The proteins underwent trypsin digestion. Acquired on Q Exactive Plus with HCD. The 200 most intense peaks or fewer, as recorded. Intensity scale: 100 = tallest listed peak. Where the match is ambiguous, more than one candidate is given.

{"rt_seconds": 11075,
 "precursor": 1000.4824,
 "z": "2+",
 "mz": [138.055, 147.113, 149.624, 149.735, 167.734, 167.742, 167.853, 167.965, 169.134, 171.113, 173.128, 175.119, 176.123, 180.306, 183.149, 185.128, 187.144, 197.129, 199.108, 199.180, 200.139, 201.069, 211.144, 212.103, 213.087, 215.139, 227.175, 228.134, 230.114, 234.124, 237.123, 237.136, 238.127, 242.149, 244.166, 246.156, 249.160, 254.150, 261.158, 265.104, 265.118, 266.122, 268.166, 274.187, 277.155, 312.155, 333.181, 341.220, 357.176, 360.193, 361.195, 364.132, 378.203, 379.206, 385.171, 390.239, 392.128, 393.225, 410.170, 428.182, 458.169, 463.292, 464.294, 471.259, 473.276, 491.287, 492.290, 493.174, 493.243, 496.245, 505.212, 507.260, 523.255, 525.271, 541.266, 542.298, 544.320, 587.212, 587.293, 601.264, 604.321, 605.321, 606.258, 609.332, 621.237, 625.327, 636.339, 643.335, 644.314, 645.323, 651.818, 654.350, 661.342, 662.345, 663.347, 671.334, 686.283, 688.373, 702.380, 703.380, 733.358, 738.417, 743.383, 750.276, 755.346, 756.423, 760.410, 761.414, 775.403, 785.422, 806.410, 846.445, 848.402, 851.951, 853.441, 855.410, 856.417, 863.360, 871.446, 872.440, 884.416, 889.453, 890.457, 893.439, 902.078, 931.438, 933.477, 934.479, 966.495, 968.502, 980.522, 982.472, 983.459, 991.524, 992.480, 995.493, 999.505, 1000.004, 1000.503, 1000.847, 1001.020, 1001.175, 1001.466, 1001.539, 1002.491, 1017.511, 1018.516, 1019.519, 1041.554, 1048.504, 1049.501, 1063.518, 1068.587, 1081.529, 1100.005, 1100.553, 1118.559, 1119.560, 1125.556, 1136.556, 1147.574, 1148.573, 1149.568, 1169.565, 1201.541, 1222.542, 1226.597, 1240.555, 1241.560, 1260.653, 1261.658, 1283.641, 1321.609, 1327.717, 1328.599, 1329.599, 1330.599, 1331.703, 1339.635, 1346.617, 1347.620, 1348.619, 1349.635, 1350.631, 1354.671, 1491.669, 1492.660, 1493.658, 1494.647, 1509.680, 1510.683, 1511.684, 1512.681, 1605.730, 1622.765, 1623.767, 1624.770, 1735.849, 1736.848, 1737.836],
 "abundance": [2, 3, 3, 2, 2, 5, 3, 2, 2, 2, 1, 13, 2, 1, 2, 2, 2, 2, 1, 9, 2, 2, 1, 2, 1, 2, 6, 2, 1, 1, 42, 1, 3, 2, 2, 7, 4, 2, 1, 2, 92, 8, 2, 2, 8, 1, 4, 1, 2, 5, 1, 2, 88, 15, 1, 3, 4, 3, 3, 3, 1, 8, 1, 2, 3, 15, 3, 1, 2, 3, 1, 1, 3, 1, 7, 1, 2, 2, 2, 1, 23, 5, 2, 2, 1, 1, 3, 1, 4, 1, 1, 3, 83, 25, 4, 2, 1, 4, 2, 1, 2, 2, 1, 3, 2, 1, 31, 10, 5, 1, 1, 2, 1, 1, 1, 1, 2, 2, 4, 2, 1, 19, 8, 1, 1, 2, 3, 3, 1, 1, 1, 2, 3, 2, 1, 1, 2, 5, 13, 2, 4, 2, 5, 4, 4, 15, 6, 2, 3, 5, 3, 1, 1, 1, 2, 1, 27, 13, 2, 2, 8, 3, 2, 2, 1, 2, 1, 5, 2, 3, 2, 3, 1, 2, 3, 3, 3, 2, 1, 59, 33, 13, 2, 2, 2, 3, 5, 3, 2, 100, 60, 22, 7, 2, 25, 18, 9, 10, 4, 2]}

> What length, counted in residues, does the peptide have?
16 residues.

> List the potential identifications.
TYLIYC(nem)TQEVGPNFAR - 99%

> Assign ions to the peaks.
y1 175.119
y1 isotope 176.123
LI-CO internal 199.180
PN internal 212.103
LI internal 227.175
TQ internal 230.114
a2 237.123
a2 isotope 238.127
y2 246.156
YL-CO internal 249.160
VGP internal 254.150
b2 265.118
b2 isotope 266.122
YL internal 277.155
QEV internal 357.176
b3-H2O 360.193
b3-H2O isotope 361.195
YC(nem)-CO internal 364.132
b3 378.203
b3 isotope 379.206
YLI internal 390.239
YC(nem) internal 392.128
y3 393.225
C(nem)TQ internal 458.169
a4 463.292
a4 isotope 464.294
b4-H2O 473.276
b4 491.287
b4 isotope 492.290
YC(nem)T internal 493.174
IYC(nem) internal 505.212
C(nem)TQE internal 587.212
y5-NH3 587.293
y5 604.321
y5 isotope 605.321
IYC(nem)T internal 606.258
YC(nem)TQ internal 621.237
b5-H2O 636.339
y6-NH3 644.314
y6-NH3 isotope 645.323
b5 654.350
y6 661.342
y6 isotope 662.345
y6 2nd isotope 663.347
y7-NH3 743.383
y12++ 755.346
y7 760.410
y7 isotope 761.414
y8-H2O 871.446
y8 889.453
y8 isotope 890.457
b7 983.459
y9 1017.511
y9 isotope 1018.516
y9 2nd isotope 1019.519
y10-H2O 1100.553
y10 1118.559
y10 isotope 1119.560
b9-H2O 1222.542
b9 1240.555
b9 isotope 1241.560
b10-H2O 1321.609
y11-H2O 1328.599
y11-NH3 1329.599
y11-NH3 isotope 1330.599
b10 1339.635
y11 1346.617
y11 isotope 1347.620
y11 2nd isotope 1348.619
y12-H2O 1491.669
y12-NH3 1492.660
y12-NH3 isotope 1493.658
y12 1509.680
y12 isotope 1510.683
y12 2nd isotope 1511.684
y12 3rd isotope 1512.681
y13-NH3 1605.730
y13 1622.765
y13 isotope 1623.767
y13 2nd isotope 1624.770
y14 1735.849
y14 isotope 1736.848

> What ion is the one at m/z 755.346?
That peak, m/z 755.346, is y12++: the last 12 residues (YCTQEVGPNFAR), charge 2+.

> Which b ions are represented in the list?
b2, b3, b4, b5, b7, b9 and b10.

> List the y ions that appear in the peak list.
y1, y2, y3, y5, y6, y7, y8, y9, y10, y11, y12, y13 and y14.

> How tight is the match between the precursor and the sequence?
From the calculated m/z, 1000.4828, an error of -0.4 ppm follows.